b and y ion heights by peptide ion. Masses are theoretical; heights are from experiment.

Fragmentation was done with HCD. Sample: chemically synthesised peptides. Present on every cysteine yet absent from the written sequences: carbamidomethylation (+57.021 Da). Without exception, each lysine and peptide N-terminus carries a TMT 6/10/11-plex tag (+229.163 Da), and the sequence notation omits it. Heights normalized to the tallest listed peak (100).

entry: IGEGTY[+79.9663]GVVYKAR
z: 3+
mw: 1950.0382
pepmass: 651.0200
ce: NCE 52
mz: [175.119, 246.156, 302.211, 343.254, 383.742, 400.276, 433.276, 511.321, 529.318, 586.340, 603.414, 687.387, 766.477, 865.546, 930.417, 987.439, 1021.636, 1086.507]
ab: [100, 29, 3, 55, 8, 39, 4, 2, 40, 26, 6, 26, 9, 10, 5, 7, 6, 2]
label: ["y1", "y2", "y3²⁺", "b1", "y4²⁺", "b2", "y5²⁺", "y7²⁺", "b3", "b4", "y3", "b5", "y4", "y5", "b6", "b7", "y7", "b8"]

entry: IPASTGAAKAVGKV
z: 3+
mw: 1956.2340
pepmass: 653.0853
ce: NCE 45
mz: [343.254, 440.307, 475.344, 511.344, 530.368, 532.366, 565.887, 598.376, 601.405, 628.392, 629.916, 631.434, 663.911, 680.440, 699.424, 702.471, 723.956, 756.445, 759.474, 808.001, 1059.729, 1130.766]
ab: [100, 3, 5, 5, 5, 35, 8, 2, 6, 9, 12, 19, 7, 11, 3, 26, 11, 6, 11, 46, 3, 3]
label: ["b1", "b2", "y2", "b3", "y6²⁺", "y3", "y7²⁺", "b4", "y8²⁺", "b9²⁺", "y9²⁺", "y4", "b10²⁺", "y10²⁺", "b5", "y5", "y11²⁺", "b6", "y12²⁺", "y13²⁺", "y6", "y7"]

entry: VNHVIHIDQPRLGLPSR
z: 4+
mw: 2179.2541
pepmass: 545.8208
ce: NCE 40
mz: [175.119, 290.674, 329.239, 340.208, 359.204, 396.750, 399.751, 443.282, 448.277, 463.597, 512.307, 529.309, 534.314, 569.820, 579.335, 580.340, 608.026, 626.362, 642.393, 679.409, 694.891, 751.434, 792.493, 800.968]
ab: [50, 48, 18, 9, 11, 2, 2, 100, 7, 11, 53, 12, 2, 17, 6, 86, 2, 37, 14, 18, 31, 18, 11, 3]
label: ["y1", "b3²⁺", "b1", "b4²⁺", "y3", "b5²⁺", "y7²⁺", "b2", "y8²⁺", "y12³⁺", "y9²⁺", "y5", "y14³⁺", "y10²⁺", "b8²⁺", "b3", "b14³⁺", "y11²⁺", "y6", "b4", "y12²⁺", "y13²⁺", "b5", "y14²⁺"]

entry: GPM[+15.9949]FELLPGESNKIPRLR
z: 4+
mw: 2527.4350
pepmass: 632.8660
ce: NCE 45
mz: [175.119, 287.192, 288.203, 384.244, 404.929, 444.304, 466.951, 499.302, 506.353, 531.280, 541.357, 563.375, 606.891, 654.441, 671.412, 678.348, 699.923, 748.449, 804.991, 807.391, 861.533, 920.475]
ab: [34, 77, 15, 10, 5, 1, 1, 23, 2, 100, 13, 1, 9, 2, 8, 39, 7, 33, 3, 40, 2, 8]
label: ["y1", "b1", "y2", "b2", "y8³⁺", "y3", "y10³⁺", "y11³⁺", "y6²⁺", "b3", "y4", "y7²⁺", "y8²⁺", "y5", "y9²⁺", "b4", "y10²⁺", "y11²⁺", "y12²⁺", "b5", "y13²⁺", "b6"]

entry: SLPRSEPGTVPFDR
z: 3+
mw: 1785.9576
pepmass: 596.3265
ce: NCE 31
mz: [175.119, 267.637, 290.146, 317.202, 342.224, 385.740, 430.286, 444.732, 450.261, 498.787, 527.298, 534.267, 577.822, 627.356, 633.336, 679.347, 735.889, 749.417, 791.405, 806.930, 888.457, 1104.532]
ab: [93, 4, 1, 5, 16, 5, 14, 14, 100, 2, 2, 23, 19, 48, 5, 5, 4, 7, 5, 64, 38, 4]
label: ["y1", "y4²⁺", "y2", "b1", "b4²⁺", "b5²⁺", "b2", "y8²⁺", "b6²⁺", "b7²⁺", "b8²⁺", "y4", "b9²⁺", "b10²⁺", "y5", "y12²⁺", "y13²⁺", "b12²⁺", "y7", "b13²⁺", "y8", "y10"]

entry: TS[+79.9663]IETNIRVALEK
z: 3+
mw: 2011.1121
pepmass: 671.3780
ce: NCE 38
mz: [253.163, 331.218, 376.276, 472.808, 498.216, 505.318, 529.350, 586.372, 612.813, 618.402, 636.896, 689.440, 701.417, 740.343, 757.959, 788.508, 818.929]
ab: [7, 30, 100, 8, 13, 55, 18, 16, 16, 61, 85, 55, 27, 11, 61, 41, 7]
label: ["y2²⁺", "b1", "y1", "y6²⁺", "b2", "y2", "y7²⁺", "y8²⁺", "b8²⁺", "y3", "y9²⁺", "y4", "y10²⁺", "b4", "y11²⁺", "y5", "b12²⁺"]

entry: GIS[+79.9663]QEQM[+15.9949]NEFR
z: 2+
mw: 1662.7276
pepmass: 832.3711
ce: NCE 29
mz: [175.119, 287.192, 322.187, 400.276, 451.230, 565.273, 567.274, 695.333, 712.308, 824.375, 840.367, 952.434, 969.409, 1097.468, 1342.555]
ab: [42, 36, 100, 45, 8, 14, 6, 3, 7, 26, 19, 8, 7, 21, 5]
label: ["y1", "b1", "y2", "b2", "y3", "y4", "b3", "b4", "y5", "b5", "y6", "b6", "y7", "y8", "b9"]

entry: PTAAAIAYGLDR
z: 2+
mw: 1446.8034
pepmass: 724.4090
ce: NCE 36
mz: [175.119, 290.146, 403.230, 428.271, 460.251, 499.308, 570.345, 623.315, 641.382, 694.352, 754.466, 807.436, 825.503, 878.473, 949.510, 988.567, 1020.547, 1045.588, 1121.595, 1273.699]
ab: [100, 5, 2, 19, 7, 20, 26, 5, 42, 6, 22, 5, 20, 4, 6, 3, 4, 3, 2, 5]
label: ["y1", "y2", "y3", "b2", "y4", "b3", "b4", "y5", "b5", "y6", "b6", "y7", "b7", "y8", "y9", "b8", "y10", "b9", "y11", "b11"]

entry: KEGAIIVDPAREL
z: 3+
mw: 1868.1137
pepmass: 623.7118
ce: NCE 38
mz: [294.218, 358.739, 387.250, 400.219, 417.246, 422.768, 479.310, 488.283, 535.852, 585.336, 587.428, 642.900, 700.362, 773.492, 799.431, 844.529, 912.515, 957.613, 1153.658]
ab: [3, 9, 8, 4, 2, 32, 42, 1, 28, 100, 1, 66, 2, 1, 4, 3, 3, 3, 1]
label: ["b1²⁺", "b2²⁺", "b3²⁺", "y7²⁺", "y3", "b4²⁺", "b5²⁺", "y4", "b6²⁺", "y5", "b1", "b8²⁺", "y6", "b3", "y7", "b4", "y8", "b5", "y11"]